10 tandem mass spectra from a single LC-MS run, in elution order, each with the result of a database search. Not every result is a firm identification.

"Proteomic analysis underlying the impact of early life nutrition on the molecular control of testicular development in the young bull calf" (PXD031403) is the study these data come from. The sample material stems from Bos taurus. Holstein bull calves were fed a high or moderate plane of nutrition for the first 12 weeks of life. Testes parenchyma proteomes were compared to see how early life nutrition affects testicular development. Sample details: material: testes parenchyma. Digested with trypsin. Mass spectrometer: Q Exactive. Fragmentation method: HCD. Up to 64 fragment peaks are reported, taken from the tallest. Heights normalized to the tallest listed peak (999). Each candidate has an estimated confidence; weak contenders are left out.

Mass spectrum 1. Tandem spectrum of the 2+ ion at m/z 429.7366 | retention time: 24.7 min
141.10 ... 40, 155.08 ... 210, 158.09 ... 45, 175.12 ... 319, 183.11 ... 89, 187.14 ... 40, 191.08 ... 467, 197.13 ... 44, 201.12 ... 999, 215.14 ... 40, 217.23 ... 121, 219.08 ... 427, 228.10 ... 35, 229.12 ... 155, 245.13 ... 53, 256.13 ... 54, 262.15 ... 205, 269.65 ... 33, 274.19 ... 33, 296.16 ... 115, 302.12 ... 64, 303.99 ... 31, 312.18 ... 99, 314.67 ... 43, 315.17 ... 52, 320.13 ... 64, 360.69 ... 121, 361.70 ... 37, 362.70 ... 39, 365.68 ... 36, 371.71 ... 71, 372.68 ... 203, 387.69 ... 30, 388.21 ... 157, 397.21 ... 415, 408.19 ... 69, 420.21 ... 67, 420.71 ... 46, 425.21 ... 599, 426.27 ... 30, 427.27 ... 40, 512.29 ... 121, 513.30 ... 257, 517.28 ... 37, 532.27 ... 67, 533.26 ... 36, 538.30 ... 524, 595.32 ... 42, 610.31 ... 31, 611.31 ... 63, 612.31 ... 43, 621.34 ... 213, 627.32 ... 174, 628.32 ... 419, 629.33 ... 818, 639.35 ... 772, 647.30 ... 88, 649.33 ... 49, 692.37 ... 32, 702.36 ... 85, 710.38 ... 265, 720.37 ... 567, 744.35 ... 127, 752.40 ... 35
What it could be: unknown
Precursor neutral mass: 857.459 Da

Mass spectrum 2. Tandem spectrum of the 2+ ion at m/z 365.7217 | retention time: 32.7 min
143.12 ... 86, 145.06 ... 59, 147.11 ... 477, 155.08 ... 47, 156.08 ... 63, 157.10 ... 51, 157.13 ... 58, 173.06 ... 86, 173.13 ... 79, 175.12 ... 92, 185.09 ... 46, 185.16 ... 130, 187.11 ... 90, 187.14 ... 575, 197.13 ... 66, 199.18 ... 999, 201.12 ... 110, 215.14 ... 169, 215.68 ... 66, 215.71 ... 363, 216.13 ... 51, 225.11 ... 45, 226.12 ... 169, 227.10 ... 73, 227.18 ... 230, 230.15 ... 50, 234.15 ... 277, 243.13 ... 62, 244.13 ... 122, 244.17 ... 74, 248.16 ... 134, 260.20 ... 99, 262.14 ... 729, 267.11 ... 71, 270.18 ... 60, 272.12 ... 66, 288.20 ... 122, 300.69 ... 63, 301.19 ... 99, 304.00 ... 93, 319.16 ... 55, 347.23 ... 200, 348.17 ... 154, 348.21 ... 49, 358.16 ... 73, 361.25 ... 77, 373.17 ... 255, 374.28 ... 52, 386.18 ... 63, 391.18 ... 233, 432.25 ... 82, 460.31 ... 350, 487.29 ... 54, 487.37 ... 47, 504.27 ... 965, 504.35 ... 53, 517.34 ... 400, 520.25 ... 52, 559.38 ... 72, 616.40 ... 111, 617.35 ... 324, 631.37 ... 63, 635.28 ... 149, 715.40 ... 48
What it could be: not identified
Precursor neutral mass: 729.429 Da

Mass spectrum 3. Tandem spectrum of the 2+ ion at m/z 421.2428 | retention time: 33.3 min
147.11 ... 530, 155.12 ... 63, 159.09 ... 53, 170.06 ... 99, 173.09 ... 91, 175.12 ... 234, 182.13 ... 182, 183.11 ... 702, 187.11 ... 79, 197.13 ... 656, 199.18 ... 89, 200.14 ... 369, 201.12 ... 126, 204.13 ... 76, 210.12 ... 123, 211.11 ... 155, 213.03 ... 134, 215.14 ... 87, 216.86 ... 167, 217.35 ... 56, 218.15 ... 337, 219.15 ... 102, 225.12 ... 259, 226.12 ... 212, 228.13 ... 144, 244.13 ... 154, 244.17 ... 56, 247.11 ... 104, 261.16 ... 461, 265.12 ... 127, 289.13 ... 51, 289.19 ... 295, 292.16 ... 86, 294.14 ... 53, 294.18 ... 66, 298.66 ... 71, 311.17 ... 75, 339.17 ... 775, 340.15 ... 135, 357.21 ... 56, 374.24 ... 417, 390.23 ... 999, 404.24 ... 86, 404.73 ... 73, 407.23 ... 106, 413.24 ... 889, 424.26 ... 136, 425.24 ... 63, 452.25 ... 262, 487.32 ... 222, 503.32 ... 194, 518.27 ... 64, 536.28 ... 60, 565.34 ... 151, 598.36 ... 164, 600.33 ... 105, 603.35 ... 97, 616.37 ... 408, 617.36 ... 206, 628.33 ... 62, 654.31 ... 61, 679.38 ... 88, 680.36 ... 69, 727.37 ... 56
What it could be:
1. [-17.0265]-QNILVSGK | doubtful, 20%
2. [-17.0265]-QINLVSGK | doubtful, 5%
Two adjacent residues could be the other way round.
Precursor neutral mass: 840.471 Da
Ion assignments, assuming the first:
147.11 ... 530 = y1+, 155.12 ... 63 = unassigned, 159.09 ... 53 = unassigned, 170.06 ... 99 = unassigned, 173.09 ... 91 = unassigned, 175.12 ... 234 = unassigned, 182.13 ... 182 = unassigned, 183.11 ... 702 = unassigned, 187.11 ... 79 = y2-NH3+, 197.13 ... 656 = unassigned, 199.18 ... 89 = unassigned, 200.14 ... 369 = unassigned, 201.12 ... 126 = unassigned, 204.13 ... 76 = y2+, 210.12 ... 123 = unassigned, 211.11 ... 155 = unassigned, 213.03 ... 134 = unassigned, 215.14 ... 87 = unassigned, 216.86 ... 167 = unassigned, 217.35 ... 56 = unassigned, 218.15 ... 337 = unassigned, 219.15 ... 102 = unassigned, 225.12 ... 259 = unassigned, 226.12 ... 212 = int(VSG-H2O), 228.13 ... 144 = unassigned, 244.13 ... 154 = int(VSG), 244.17 ... 56 = unassigned, 247.11 ... 104 = unassigned, 261.16 ... 461 = unassigned, 265.12 ... 127 = unassigned, 289.13 ... 51 = unassigned, 289.19 ... 295 = unassigned, 292.16 ... 86 = unassigned, 294.14 ... 53 = unassigned, 294.18 ... 66 = unassigned, 298.66 ... 71 = unassigned, 311.17 ... 75 = a3+, 339.17 ... 775 = b3+, 340.15 ... 135 = unassigned, 357.21 ... 56 = y7-NH3++, 374.24 ... 417 = unassigned, 390.23 ... 999 = y4+, 404.24 ... 86 = unassigned, 404.73 ... 73 = unassigned, 407.23 ... 106 = unassigned, 413.24 ... 889 = unassigned, 424.26 ... 136 = a4+, 425.24 ... 63 = unassigned, 452.25 ... 262 = b4+, 487.32 ... 222 = unassigned, 503.32 ... 194 = y5+, 518.27 ... 64 = unassigned, 536.28 ... 60 = unassigned, 565.34 ... 151 = unassigned, 598.36 ... 164 = unassigned, 600.33 ... 105 = unassigned, 603.35 ... 97 = unassigned, 616.37 ... 408 = unassigned, 617.36 ... 206 = unassigned, 628.33 ... 62 = unassigned, 654.31 ... 61 = unassigned, 679.38 ... 88 = unassigned, 680.36 ... 69 = unassigned, 727.37 ... 56 = unassigned

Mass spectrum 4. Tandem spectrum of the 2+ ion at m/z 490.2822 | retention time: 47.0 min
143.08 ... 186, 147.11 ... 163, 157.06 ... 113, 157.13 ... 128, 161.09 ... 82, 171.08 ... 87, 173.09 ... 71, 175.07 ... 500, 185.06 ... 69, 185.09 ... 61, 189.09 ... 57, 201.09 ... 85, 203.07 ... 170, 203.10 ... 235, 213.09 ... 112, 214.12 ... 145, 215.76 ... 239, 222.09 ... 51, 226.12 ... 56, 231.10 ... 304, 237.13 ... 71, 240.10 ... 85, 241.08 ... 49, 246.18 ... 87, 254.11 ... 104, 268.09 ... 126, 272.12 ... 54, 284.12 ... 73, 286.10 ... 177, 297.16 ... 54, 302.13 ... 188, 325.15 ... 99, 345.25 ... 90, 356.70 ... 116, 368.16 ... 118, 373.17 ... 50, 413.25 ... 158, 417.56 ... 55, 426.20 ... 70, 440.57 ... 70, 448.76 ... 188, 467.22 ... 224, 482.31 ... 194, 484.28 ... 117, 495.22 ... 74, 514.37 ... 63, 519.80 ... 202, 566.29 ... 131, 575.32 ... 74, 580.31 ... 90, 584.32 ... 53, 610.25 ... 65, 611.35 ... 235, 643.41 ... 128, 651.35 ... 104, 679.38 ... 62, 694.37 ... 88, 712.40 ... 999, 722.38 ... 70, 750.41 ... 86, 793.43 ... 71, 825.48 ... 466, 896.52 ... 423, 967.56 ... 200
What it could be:
1. TAPVEPPLR | tentative, 60%
Precursor neutral mass: 978.550 Da
Ion assignments:
143.08 ... 186 = unassigned, 147.11 ... 163 = unassigned, 157.06 ... 113 = unassigned, 157.13 ... 128 = unassigned, 161.09 ... 82 = unassigned, 171.08 ... 87 = unassigned, 173.09 ... 71 = b2+, 175.07 ... 500 = unassigned, 185.06 ... 69 = unassigned, 185.09 ... 61 = unassigned, 189.09 ... 57 = unassigned, 201.09 ... 85 = unassigned, 203.07 ... 170 = unassigned, 203.10 ... 235 = unassigned, 213.09 ... 112 = unassigned, 214.12 ... 145 = unassigned, 215.76 ... 239 = unassigned, 222.09 ... 51 = unassigned, 226.12 ... 56 = unassigned, 231.10 ... 304 = unassigned, 237.13 ... 71 = unassigned, 240.10 ... 85 = unassigned, 241.08 ... 49 = unassigned, 246.18 ... 87 = unassigned, 254.11 ... 104 = unassigned, 268.09 ... 126 = unassigned, 272.12 ... 54 = unassigned, 284.12 ... 73 = unassigned, 286.10 ... 177 = unassigned, 297.16 ... 54 = unassigned, 302.13 ... 188 = unassigned, 325.15 ... 99 = unassigned, 345.25 ... 90 = unassigned, 356.70 ... 116 = unassigned, 368.16 ... 118 = unassigned, 373.17 ... 50 = unassigned, 413.25 ... 158 = unassigned, 417.56 ... 55 = unassigned, 426.20 ... 70 = unassigned, 440.57 ... 70 = unassigned, 448.76 ... 188 = unassigned, 467.22 ... 224 = unassigned, 482.31 ... 194 = y4+, 484.28 ... 117 = unassigned, 495.22 ... 74 = unassigned, 514.37 ... 63 = unassigned, 519.80 ... 202 = unassigned, 566.29 ... 131 = unassigned, 575.32 ... 74 = unassigned, 580.31 ... 90 = unassigned, 584.32 ... 53 = unassigned, 610.25 ... 65 = unassigned, 611.35 ... 235 = y5+, 643.41 ... 128 = unassigned, 651.35 ... 104 = unassigned, 679.38 ... 62 = unassigned, 694.37 ... 88 = unassigned, 712.40 ... 999 = unassigned, 722.38 ... 70 = unassigned, 750.41 ... 86 = unassigned, 793.43 ... 71 = unassigned, 825.48 ... 466 = unassigned, 896.52 ... 423 = unassigned, 967.56 ... 200 = unassigned

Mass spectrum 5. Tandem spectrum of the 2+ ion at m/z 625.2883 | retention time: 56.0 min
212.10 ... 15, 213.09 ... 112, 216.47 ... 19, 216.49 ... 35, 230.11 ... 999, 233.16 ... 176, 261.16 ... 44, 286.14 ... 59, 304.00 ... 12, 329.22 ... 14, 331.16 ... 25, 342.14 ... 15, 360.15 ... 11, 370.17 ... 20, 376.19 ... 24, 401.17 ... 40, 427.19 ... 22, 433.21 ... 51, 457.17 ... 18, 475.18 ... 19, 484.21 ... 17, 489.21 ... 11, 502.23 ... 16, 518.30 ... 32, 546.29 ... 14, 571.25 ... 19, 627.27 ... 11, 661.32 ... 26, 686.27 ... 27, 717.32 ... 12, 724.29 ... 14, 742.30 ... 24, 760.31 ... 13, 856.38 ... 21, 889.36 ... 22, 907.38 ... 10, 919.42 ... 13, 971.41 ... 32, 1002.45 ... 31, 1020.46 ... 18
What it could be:
1. DGISKDGSGDGNK | doubtful, 25%
Precursor neutral mass: 1248.562 Da
Ion assignments:
212.10 ... 15 = unassigned, 213.09 ... 112 = unassigned, 216.47 ... 19 = unassigned, 216.49 ... 35 = unassigned, 230.11 ... 999 = unassigned, 233.16 ... 176 = unassigned, 261.16 ... 44 = y2+, 286.14 ... 59 = b3+, 304.00 ... 12 = unassigned, 329.22 ... 14 = unassigned, 331.16 ... 25 = unassigned, 342.14 ... 15 = unassigned, 360.15 ... 11 = unassigned, 370.17 ... 20 = unassigned, 376.19 ... 24 = unassigned, 401.17 ... 40 = unassigned, 427.19 ... 22 = unassigned, 433.21 ... 51 = y4+, 457.17 ... 18 = unassigned, 475.18 ... 19 = unassigned, 484.21 ... 17 = unassigned, 489.21 ... 11 = unassigned, 502.23 ... 16 = unassigned, 518.30 ... 32 = unassigned, 546.29 ... 14 = unassigned, 571.25 ... 19 = unassigned, 627.27 ... 11 = unassigned, 661.32 ... 26 = unassigned, 686.27 ... 27 = unassigned, 717.32 ... 12 = unassigned, 724.29 ... 14 = unassigned, 742.30 ... 24 = unassigned, 760.31 ... 13 = unassigned, 856.38 ... 21 = unassigned, 889.36 ... 22 = unassigned, 907.38 ... 10 = unassigned, 919.42 ... 13 = unassigned, 971.41 ... 32 = b11-H2O+, 1002.45 ... 31 = unassigned, 1020.46 ... 18 = unassigned

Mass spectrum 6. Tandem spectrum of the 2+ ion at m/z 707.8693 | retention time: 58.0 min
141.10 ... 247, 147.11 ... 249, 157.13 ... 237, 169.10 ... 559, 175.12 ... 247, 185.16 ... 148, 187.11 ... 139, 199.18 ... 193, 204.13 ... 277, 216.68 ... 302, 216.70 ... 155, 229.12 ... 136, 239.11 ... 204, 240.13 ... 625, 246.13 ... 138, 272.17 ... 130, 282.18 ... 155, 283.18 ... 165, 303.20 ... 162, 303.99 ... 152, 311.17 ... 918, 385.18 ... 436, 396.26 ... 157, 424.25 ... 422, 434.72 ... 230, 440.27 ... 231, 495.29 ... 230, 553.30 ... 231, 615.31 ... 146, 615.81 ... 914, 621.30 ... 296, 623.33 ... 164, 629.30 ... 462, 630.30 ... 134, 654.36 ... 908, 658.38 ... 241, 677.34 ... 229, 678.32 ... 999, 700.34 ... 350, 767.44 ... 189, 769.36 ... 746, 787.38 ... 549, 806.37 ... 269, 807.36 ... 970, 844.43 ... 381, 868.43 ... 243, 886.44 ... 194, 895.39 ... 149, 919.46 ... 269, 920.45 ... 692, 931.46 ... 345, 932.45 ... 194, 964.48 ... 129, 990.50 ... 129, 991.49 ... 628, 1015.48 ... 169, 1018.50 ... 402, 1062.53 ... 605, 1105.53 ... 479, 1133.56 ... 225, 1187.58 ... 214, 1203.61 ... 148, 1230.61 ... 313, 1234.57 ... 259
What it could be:
1. QSVWAQGGNRGVR | doubtful, 35%
Precursor neutral mass: 1413.724 Da
Ion assignments:
141.10 ... 247 = unassigned, 147.11 ... 249 = unassigned, 157.13 ... 237 = unassigned, 169.10 ... 559 = unassigned, 175.12 ... 247 = y1+, 185.16 ... 148 = unassigned, 187.11 ... 139 = unassigned, 199.18 ... 193 = unassigned, 204.13 ... 277 = unassigned, 216.68 ... 302 = unassigned, 216.70 ... 155 = unassigned, 229.12 ... 136 = unassigned, 239.11 ... 204 = unassigned, 240.13 ... 625 = unassigned, 246.13 ... 138 = unassigned, 272.17 ... 130 = unassigned, 282.18 ... 155 = unassigned, 283.18 ... 165 = unassigned, 303.20 ... 162 = unassigned, 303.99 ... 152 = unassigned, 311.17 ... 918 = unassigned, 385.18 ... 436 = unassigned, 396.26 ... 157 = unassigned, 424.25 ... 422 = unassigned, 434.72 ... 230 = unassigned, 440.27 ... 231 = unassigned, 495.29 ... 230 = unassigned, 553.30 ... 231 = unassigned, 615.31 ... 146 = unassigned, 615.81 ... 914 = unassigned, 621.30 ... 296 = unassigned, 623.33 ... 164 = unassigned, 629.30 ... 462 = unassigned, 630.30 ... 134 = unassigned, 654.36 ... 908 = unassigned, 658.38 ... 241 = y6+, 677.34 ... 229 = unassigned, 678.32 ... 999 = unassigned, 700.34 ... 350 = b6+, 767.44 ... 189 = unassigned, 769.36 ... 746 = unassigned, 787.38 ... 549 = unassigned, 806.37 ... 269 = unassigned, 807.36 ... 970 = unassigned, 844.43 ... 381 = unassigned, 868.43 ... 243 = unassigned, 886.44 ... 194 = unassigned, 895.39 ... 149 = unassigned, 919.46 ... 269 = unassigned, 920.45 ... 692 = unassigned, 931.46 ... 345 = unassigned, 932.45 ... 194 = unassigned, 964.48 ... 129 = unassigned, 990.50 ... 129 = unassigned, 991.49 ... 628 = unassigned, 1015.48 ... 169 = unassigned, 1018.50 ... 402 = unassigned, 1062.53 ... 605 = unassigned, 1105.53 ... 479 = unassigned, 1133.56 ... 225 = unassigned, 1187.58 ... 214 = unassigned, 1203.61 ... 148 = unassigned, 1230.61 ... 313 = unassigned, 1234.57 ... 259 = unassigned
Further peaks fit a co-eluting peptide: HTFSGVASVESSSGEAFHVGK, 3+, precursor 707.34. Ions: y1+ = 147.11, y2+ = 204.13, b2+ = 239.11, y3+ = 303.20, b6+ = 629.30, b8+ = 787.38, y8+ = 844.43, b9+ = 886.44, y9+ = 931.46, b10+ = 1015.48, y10+ = 1018.50, y11+ = 1105.53, y12+ = 1234.57

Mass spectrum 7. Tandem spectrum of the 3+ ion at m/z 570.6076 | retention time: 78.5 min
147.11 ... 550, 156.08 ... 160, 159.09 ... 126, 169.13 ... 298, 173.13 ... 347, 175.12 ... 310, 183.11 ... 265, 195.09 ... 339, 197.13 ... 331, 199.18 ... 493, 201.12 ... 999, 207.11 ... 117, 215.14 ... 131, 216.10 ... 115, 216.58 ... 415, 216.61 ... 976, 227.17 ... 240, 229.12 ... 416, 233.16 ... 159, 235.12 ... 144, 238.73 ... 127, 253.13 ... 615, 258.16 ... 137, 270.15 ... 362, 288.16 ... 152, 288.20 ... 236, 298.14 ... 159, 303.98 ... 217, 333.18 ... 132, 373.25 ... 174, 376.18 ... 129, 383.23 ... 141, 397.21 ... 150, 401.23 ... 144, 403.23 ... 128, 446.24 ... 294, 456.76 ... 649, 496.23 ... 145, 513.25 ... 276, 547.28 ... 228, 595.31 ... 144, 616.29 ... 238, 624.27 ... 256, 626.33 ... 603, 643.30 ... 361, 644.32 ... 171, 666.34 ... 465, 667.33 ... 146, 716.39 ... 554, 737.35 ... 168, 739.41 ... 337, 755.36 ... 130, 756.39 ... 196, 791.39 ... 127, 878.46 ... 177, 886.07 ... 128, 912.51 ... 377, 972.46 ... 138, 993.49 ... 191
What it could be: not identified
Precursor neutral mass: 1708.801 Da

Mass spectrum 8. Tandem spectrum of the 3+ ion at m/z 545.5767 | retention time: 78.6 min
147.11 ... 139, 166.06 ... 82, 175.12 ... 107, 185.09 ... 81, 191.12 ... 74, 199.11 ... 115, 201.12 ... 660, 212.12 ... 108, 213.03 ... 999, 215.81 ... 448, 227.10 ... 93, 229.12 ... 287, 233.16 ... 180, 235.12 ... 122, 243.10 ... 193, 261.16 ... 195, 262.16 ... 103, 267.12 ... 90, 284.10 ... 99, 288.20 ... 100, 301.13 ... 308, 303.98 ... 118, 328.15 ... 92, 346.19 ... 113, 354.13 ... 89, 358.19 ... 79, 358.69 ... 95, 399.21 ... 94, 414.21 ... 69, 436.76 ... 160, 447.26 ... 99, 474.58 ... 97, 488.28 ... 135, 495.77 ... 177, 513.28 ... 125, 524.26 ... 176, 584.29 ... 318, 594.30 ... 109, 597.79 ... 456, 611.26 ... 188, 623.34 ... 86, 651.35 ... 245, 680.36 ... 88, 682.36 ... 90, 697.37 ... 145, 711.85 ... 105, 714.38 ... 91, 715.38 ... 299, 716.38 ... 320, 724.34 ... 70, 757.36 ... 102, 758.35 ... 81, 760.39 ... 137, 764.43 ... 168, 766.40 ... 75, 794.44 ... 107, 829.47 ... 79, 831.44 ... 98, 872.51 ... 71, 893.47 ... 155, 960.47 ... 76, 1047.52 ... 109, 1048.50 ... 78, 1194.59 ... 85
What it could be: no confident match
Precursor neutral mass: 1633.708 Da

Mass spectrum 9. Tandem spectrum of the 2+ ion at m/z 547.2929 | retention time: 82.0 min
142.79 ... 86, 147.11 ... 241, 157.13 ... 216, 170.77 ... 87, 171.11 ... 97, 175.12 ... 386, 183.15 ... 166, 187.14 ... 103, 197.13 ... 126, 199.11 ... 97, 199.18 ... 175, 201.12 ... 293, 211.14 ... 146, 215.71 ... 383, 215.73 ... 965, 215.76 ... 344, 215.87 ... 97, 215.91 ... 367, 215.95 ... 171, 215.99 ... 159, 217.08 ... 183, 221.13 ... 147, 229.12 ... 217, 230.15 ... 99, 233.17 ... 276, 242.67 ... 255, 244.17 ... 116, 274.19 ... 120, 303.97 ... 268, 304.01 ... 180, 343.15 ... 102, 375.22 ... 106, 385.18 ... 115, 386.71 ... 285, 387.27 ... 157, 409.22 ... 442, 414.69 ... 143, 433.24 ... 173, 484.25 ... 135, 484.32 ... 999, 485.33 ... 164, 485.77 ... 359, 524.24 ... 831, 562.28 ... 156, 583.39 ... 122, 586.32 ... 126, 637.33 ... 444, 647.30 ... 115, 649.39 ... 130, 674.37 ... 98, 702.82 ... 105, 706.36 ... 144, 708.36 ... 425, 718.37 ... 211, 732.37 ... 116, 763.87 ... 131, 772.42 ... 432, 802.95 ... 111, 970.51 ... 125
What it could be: none found
Precursor neutral mass: 1092.571 Da

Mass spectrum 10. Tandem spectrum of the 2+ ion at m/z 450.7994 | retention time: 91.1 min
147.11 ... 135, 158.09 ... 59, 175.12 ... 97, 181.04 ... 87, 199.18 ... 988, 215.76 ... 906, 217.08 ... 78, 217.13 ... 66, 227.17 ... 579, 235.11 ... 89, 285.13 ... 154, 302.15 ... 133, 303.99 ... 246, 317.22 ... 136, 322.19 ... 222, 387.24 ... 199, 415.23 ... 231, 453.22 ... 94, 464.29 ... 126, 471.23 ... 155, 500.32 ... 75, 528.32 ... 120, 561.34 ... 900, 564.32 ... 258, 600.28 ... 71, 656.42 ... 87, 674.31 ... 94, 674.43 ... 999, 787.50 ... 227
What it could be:
1. IIIPFGIK | confident, 98%
Calculated monoisotopic mass: 899.5844 Da
Intensity explained: 59%
Precursor neutral mass: 899.584 Da
Ion assignments:
147.11 ... 135 = y1+, 158.09 ... 59 = unassigned, 175.12 ... 97 = unassigned, 181.04 ... 87 = unassigned, 199.18 ... 988 = a2+, 215.76 ... 906 = unassigned, 217.08 ... 78 = unassigned, 217.13 ... 66 = unassigned, 227.17 ... 579 = b2+, 235.11 ... 89 = unassigned, 285.13 ... 154 = unassigned, 302.15 ... 133 = int(PFG), 303.99 ... 246 = unassigned, 317.22 ... 136 = y3+, 322.19 ... 222 = unassigned, 387.24 ... 199 = unassigned, 415.23 ... 231 = int(IPFG), 453.22 ... 94 = unassigned, 464.29 ... 126 = y4+, 471.23 ... 155 = unassigned, 500.32 ... 75 = unassigned, 528.32 ... 120 = unassigned, 561.34 ... 900 = y5+, 564.32 ... 258 = unassigned, 600.28 ... 71 = unassigned, 656.42 ... 87 = unassigned, 674.31 ... 94 = unassigned, 674.43 ... 999 = y6+, 787.50 ... 227 = y7+